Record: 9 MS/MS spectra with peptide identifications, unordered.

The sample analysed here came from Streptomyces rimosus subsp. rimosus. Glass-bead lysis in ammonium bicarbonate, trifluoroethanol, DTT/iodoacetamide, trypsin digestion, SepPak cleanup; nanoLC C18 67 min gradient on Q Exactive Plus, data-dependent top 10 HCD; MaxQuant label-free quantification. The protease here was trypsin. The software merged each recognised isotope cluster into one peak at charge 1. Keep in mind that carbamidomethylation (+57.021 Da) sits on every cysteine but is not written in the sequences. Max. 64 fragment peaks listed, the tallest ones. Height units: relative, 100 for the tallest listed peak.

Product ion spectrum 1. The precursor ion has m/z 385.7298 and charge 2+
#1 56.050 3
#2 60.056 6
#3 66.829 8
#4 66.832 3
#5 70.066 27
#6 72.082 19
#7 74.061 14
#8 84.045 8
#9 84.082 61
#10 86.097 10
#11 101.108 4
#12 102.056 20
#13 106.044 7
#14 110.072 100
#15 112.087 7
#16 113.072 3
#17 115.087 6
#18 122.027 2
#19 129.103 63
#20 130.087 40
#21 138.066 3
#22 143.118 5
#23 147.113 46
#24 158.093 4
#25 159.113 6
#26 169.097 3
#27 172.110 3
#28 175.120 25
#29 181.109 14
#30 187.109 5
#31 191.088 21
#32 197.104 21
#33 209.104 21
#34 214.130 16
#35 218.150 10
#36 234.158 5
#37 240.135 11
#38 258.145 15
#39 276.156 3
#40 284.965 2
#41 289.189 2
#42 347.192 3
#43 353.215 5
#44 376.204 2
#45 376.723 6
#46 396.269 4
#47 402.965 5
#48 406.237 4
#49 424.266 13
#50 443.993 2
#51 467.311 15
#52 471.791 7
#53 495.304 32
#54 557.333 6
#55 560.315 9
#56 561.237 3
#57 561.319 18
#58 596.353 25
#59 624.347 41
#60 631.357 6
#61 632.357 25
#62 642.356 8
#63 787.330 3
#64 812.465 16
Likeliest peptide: GRPLAEK [strong]
Modifications: none
Backbone bonds with an ion: 4 of 6
Protein: Phthiocerol synthesis polyketide synthase type I PpsC (ppsC1, A0ABY3Z7M3)
Protein's organism: Streptomyces rimosus
Peak annotations: {"129.103": "y1-H2O", "84.082": "immonium K-NH3", "147.113": "y1", "624.347": "b6", "130.087": "y1-NH3", "495.304": "b5", "70.066": "immonium P", "596.353": "a6", "197.104": "b2-NH3", "102.056": "immonium E", "214.130": "b2", "467.311": "a5", "258.145": "y2-H2O", "424.266": "b4", "86.097": "immonium L/I", "84.045": "immonium E-H2O", "112.087": "immonium R-NH3", "557.333": "y5", "376.723": "prec-H2O^2+", "396.269": "a4", "101.108": "immonium K", "347.192": "y3", "276.156": "y2"}

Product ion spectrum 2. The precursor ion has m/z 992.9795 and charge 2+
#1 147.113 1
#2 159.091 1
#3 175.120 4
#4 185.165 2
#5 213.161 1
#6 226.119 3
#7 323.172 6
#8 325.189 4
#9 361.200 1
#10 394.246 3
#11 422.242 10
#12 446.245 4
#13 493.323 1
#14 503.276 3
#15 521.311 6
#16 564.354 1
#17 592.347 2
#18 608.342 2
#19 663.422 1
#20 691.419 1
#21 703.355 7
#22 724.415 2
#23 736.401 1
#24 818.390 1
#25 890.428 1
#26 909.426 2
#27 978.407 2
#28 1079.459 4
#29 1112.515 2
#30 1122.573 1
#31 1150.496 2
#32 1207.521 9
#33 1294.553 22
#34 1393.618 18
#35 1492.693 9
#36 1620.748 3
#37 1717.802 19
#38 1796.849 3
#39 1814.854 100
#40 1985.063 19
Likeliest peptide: GLPPQVVSGATCDAEAAWR [very strong]
Modifications: only the fixed ones
Backbone bonds with an ion: 15 of 18
Protein: Probable cell division protein WhiA (whiA, A0ABY3Z8Q2)
Protein's organism: Streptomyces rimosus
Peak annotations: {"1814.854": "y17", "1294.553": "y12", "1717.802": "y16", "1393.618": "y13", "422.242": "int. PPQV", "1207.521": "y11", "1492.693": "y14", "703.355": "y6", "323.172": "int. PPQ", "521.311": "int. PPQVV", "175.120": "y1", "1079.459": "y9", "325.189": "int. PQV", "1796.849": "y17-H2O", "503.276": "y4", "226.119": "int. PQ", "1620.748": "y15", "978.407": "y8", "1150.496": "y10", "608.342": "int. PPQVVS", "592.347": "b6", "564.354": "a6", "818.390": "y7", "159.091": "immonium W", "361.200": "y2", "663.422": "a7", "691.419": "b7"}

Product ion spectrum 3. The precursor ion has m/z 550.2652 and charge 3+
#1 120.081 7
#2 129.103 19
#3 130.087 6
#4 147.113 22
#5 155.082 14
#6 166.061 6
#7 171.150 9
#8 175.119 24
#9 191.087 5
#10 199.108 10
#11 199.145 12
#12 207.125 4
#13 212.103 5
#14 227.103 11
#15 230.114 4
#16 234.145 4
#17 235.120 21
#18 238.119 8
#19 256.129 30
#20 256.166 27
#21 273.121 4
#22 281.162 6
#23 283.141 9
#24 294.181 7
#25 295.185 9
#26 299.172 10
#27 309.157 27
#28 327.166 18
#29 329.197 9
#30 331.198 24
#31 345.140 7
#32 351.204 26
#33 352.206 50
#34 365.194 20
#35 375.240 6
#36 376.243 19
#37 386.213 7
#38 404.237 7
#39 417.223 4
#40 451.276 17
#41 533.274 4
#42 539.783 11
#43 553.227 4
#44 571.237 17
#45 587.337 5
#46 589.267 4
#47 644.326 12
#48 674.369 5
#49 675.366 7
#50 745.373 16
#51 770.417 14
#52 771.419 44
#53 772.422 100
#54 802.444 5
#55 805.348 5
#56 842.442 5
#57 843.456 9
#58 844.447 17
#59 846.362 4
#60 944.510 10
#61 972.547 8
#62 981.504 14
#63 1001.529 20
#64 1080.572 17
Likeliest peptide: PETQDPHVTPSEPSK [very strong]
Modifications: none
Backbone bonds with an ion: 9 of 14
Protein: Pyruvate, phosphate dikinase (ppdK, A0ABY3Z840)
Protein's organism: Streptomyces rimosus
Peak annotations: {"331.198": "y3", "147.113": "y1", "129.103": "y1-H2O", "571.237": "b5", "844.447": "y8", "745.373": "y7", "981.504": "y9", "644.326": "y6", "227.103": "b2", "539.783": "y10^2+", "199.108": "a2", "130.087": "y1-NH3", "805.348": "b7", "234.145": "y2", "553.227": "b5-H2O"}

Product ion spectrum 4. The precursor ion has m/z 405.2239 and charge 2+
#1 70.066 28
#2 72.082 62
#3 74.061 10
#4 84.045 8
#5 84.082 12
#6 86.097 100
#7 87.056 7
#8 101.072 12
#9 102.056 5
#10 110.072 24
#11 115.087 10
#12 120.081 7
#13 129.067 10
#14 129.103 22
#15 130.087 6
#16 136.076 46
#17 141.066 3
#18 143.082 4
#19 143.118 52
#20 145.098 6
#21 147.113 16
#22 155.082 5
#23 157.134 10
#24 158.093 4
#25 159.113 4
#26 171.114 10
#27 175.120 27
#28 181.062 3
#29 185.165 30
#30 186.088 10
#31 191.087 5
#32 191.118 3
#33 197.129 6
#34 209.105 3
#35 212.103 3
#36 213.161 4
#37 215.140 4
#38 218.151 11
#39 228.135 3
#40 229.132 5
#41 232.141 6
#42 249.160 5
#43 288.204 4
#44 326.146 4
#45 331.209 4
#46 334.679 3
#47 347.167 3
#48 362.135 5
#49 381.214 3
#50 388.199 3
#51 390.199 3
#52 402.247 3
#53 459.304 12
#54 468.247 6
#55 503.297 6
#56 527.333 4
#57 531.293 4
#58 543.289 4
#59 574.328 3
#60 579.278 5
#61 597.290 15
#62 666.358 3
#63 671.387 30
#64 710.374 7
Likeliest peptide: VIESYAK [very strong]
Modifications: none
Backbone bonds with an ion: 6 of 6
Protein: Methionine aminopeptidase (map2, A0ABY3ZA35)
Protein's organism: Streptomyces rimosus
Peak annotations: {"86.097": "immonium L/I", "72.082": "immonium V", "136.076": "immonium Y", "185.165": "a2", "129.103": "y1-H2O", "147.113": "y1", "597.290": "y5", "84.082": "immonium K-NH3", "218.151": "y2", "84.045": "immonium E-H2O", "710.374": "y6", "130.087": "y1-NH3", "468.247": "y4", "102.056": "immonium E", "579.278": "y5-H2O", "213.161": "b2", "381.214": "y3"}

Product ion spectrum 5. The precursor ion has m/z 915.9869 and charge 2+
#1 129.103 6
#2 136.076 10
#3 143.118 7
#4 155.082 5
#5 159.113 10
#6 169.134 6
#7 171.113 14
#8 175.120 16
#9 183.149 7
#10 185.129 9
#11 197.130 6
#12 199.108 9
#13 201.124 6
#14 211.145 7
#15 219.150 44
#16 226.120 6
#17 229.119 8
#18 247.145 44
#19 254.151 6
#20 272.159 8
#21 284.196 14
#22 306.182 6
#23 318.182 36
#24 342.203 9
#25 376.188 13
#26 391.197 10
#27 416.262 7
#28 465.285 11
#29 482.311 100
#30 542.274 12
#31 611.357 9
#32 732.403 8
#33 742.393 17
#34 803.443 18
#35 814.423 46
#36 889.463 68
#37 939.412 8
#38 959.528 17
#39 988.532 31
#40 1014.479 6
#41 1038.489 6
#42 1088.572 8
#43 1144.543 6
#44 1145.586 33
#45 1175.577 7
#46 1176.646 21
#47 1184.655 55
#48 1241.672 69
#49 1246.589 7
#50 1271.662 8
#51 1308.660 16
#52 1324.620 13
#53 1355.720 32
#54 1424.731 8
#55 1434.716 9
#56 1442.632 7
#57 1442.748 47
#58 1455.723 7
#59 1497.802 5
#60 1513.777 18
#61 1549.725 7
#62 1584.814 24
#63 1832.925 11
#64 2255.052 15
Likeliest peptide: FVAASNGPVVFMEPPIR [strong]
Modifications: none
Backbone bonds with an ion: 12 of 16
Protein: Ser or Arg-related nuclear matrix protein (SRIMR7_12400, A0ABY3YZN4)
Protein's organism: Streptomyces rimosus
Peak annotations: {"482.311": "y4", "1241.672": "y11", "889.463": "y7", "1184.655": "y10", "1442.748": "y13", "219.150": "a2", "247.145": "b2", "318.182": "b3", "1355.720": "y12", "988.532": "y8", "1584.814": "y15", "1513.777": "y14", "742.393": "y6", "175.120": "y1", "171.113": "int. VA", "465.285": "y4-NH3", "611.357": "y5", "1424.731": "y13-H2O", "211.145": "int. PI", "183.149": "int. PI-CO", "143.118": "int. VA-CO", "197.130": "int. PV", "254.151": "int. GPV", "169.134": "int. PV-CO", "155.082": "int. GP"}

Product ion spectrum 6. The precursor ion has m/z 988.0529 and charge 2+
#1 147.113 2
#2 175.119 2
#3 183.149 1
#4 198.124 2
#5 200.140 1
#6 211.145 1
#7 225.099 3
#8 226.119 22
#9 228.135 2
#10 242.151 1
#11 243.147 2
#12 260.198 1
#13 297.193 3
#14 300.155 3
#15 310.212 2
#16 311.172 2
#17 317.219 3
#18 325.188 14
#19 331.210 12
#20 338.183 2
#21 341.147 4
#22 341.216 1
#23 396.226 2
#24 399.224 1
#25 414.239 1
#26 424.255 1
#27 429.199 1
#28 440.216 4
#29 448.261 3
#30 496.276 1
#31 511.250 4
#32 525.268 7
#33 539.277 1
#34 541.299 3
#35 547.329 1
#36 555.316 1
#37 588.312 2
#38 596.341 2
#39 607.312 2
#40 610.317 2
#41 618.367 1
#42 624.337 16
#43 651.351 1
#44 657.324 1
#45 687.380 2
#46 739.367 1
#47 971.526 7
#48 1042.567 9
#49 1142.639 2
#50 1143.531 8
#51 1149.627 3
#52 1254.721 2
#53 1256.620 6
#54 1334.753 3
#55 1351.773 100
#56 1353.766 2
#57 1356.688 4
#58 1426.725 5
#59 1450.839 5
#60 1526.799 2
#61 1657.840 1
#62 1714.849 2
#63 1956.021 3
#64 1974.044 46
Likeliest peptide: ALDPQVPIVAGNIVAADGVR [very strong]
Modifications: none
Backbone bonds with an ion: 10 of 19
Protein: GMP reductase (guaB3, A0ABY3ZAC7)
Protein's organism: Streptomyces rimosus
Peak annotations: {"1351.773": "y14", "226.119": "int. PQ", "624.337": "b6", "325.188": "int. PQV", "331.210": "y3", "1042.567": "y11", "525.268": "b5", "971.526": "y10", "1450.839": "y15", "341.147": "int. DPQ", "440.216": "int. DPQV", "1334.753": "y14-NH3", "300.155": "b3", "228.135": "int. QV", "1254.721": "y13", "687.380": "y7", "588.312": "y6", "175.119": "y1", "607.312": "b6-NH3", "596.341": "a6", "198.124": "int. PQ-CO", "310.212": "int. VPI", "242.151": "int. VAA", "211.145": "int. PI", "200.140": "int. QV-CO", "183.149": "int. PI-CO"}

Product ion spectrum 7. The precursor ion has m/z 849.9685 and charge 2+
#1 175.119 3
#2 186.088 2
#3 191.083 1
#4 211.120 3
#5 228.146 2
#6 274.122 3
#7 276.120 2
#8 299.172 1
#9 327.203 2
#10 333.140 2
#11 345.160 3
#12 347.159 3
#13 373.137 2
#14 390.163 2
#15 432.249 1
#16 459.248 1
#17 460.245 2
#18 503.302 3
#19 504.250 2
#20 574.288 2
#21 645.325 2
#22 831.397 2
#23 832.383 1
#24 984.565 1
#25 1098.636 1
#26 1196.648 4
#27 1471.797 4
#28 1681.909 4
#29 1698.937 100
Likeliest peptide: ARPFEAALKPDQVTR [strong]
Modifications: none
Backbone bonds with an ion: 5 of 14
Protein: NADH-quinone oxidoreductase (nqo5, A0ABY3Z3B9)
Protein's organism: Streptomyces rimosus
Peak annotations: {"1698.937": "prec", "1196.648": "b11", "1471.797": "y13", "503.302": "y4", "211.120": "b2-NH3", "175.119": "y1", "228.146": "b2", "984.565": "b9", "1098.636": "y10"}

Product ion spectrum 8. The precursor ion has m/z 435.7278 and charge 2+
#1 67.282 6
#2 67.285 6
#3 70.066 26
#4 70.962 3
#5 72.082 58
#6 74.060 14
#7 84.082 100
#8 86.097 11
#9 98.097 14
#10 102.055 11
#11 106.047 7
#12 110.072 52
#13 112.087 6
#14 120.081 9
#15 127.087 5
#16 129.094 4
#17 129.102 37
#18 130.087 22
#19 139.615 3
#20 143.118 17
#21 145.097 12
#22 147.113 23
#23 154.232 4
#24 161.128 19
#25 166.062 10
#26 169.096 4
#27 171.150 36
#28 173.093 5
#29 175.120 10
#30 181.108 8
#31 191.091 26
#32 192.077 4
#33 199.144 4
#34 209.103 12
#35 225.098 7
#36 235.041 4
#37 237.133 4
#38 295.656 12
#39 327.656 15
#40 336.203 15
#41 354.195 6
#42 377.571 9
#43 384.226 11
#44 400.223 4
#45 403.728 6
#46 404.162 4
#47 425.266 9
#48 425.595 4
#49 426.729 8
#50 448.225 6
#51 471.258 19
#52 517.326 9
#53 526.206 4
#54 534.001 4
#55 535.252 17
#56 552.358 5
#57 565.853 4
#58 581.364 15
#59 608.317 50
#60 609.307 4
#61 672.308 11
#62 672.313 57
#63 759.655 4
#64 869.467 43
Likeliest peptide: VVHSGPM(ox)K [strong]
Modifications: oxidation on M7
Backbone bonds with an ion: 4 of 7
Protein: UvrABC system protein A (uvrA4, A0ABY3Z8P0)
Protein's organism: Streptomyces rimosus
Peak annotations: {"84.082": "immonium K-NH3", "72.082": "immonium V", "672.313": "y6", "110.072": "immonium H", "608.317": "y6-CH4SO", "129.102": "y1-H2O", "171.150": "a2", "70.066": "immonium P", "147.113": "y1", "130.087": "y1-NH3", "471.258": "y5-CH4SO", "535.252": "y5", "336.203": "b3", "327.656": "y6-H2O^2+", "384.226": "y4-CH4SO", "426.729": "prec-H2O^2+", "448.225": "y4", "403.728": "prec-CH4SO^2+", "199.144": "b2"}

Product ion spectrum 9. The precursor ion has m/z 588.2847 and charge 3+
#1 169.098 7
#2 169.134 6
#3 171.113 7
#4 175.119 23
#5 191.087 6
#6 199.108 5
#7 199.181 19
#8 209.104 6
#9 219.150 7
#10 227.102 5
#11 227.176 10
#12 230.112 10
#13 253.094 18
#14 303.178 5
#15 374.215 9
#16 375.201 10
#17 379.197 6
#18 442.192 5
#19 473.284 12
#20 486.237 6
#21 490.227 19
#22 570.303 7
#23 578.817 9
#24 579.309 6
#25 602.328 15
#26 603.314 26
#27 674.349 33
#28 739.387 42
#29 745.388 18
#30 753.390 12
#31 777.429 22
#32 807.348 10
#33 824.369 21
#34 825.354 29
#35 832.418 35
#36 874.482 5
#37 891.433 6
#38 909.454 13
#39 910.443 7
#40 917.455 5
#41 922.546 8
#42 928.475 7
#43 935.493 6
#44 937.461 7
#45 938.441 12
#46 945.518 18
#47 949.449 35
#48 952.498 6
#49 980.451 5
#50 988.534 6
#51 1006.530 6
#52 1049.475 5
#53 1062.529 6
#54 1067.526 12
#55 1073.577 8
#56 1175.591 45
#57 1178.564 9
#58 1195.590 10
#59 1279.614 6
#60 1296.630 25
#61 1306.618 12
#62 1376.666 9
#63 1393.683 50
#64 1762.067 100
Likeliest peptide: QAITAAGTGCSAALDAER [strong]
Modifications: only the fixed ones
Backbone bonds with an ion: 8 of 17
Protein: Thioredoxin reductase (trxB1, A0ABY3Z495)
Protein's organism: Streptomyces rimosus
Peak annotations: {"832.418": "y8", "674.349": "y6", "603.314": "y5", "175.119": "y1", "490.227": "y4", "745.388": "y7", "753.390": "b9-H2O", "375.201": "y3", "1049.475": "y10"}